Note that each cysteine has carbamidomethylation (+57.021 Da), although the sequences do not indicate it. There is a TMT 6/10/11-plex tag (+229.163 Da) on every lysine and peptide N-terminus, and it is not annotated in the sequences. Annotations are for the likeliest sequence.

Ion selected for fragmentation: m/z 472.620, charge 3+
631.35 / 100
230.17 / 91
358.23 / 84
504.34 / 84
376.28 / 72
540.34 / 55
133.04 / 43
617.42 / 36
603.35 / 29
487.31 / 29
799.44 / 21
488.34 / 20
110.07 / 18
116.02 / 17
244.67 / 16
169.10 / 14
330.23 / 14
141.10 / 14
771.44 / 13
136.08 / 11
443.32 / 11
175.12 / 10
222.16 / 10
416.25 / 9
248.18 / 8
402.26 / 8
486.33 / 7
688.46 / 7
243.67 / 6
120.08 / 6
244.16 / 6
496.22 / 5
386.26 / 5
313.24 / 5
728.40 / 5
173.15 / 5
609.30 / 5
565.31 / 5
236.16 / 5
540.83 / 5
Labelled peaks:
133.04 Imm-C(cam)
141.10 int(PA-CO)
169.10 int(PA)
230.17 whole tag
244.16 y2-NH3^2+
330.23 a1
358.23 b1
376.28 y1
443.32 a2
486.33 y2-H2O
487.31 y2-NH3
504.34 y2
603.35 a3
617.42 y3
631.35 b3
688.46 y4
728.40 b4
771.44 a5
799.44 b5
Candidates, best first:
#1 QLCPAIQK - very high
Mods: only the fixed ones
Molecular formula: C57[13C]8H112N14[15N]2O16S
Cleavages seen: 6 of 7
From protein: mRNA-decapping enzyme 1B (DCP1B, Q8IZD4)
Organism: Homo sapiens
Stretches of unproven order: L2-C3

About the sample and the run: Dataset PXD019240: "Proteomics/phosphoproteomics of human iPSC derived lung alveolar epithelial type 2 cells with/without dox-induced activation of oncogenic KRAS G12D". Derived from Homo sapiens. Cleavage enzyme: trypsin. Measured on Q Exactive HF-X. Fragment m/z values are singly charged equivalents where a charge could be assigned, and as recorded otherwise.